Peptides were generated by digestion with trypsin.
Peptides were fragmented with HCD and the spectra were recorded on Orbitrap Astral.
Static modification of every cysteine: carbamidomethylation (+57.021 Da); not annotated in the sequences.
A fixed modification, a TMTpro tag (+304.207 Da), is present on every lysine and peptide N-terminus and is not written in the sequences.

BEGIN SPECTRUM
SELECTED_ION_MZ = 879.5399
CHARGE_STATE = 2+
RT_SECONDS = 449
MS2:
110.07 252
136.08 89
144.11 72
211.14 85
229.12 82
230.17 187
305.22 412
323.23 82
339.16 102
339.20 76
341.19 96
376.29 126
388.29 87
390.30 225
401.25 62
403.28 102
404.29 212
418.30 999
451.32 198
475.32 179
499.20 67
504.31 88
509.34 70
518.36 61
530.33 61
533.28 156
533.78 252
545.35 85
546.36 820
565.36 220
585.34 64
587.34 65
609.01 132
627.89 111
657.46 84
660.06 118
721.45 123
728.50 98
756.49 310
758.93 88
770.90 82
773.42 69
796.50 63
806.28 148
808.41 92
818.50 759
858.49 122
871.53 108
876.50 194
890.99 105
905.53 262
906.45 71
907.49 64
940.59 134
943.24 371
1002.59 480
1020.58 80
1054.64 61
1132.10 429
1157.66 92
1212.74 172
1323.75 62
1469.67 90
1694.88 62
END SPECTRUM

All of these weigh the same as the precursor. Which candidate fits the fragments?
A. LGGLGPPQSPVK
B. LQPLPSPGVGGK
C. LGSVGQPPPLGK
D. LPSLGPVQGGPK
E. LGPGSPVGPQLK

The answer is LQPLPSPGVGGK, option B.

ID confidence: high, 99%
Peak annotations: 451.32 y1; 565.36 y3; 721.45 y5; 818.50 y6; 905.53 y7; 1002.59 y8; 1212.74 y10; 418.30 b1; 546.36 b2; 756.49 b4; 940.59 b6; 401.25 y6-NH3(2+); 1323.75 y11-NH3; 390.30 a1; 518.36 a2; 728.50 a4; 211.14 PL internal; 339.16 PSPG internal; 339.20 QPL internal; 305.22 intact tag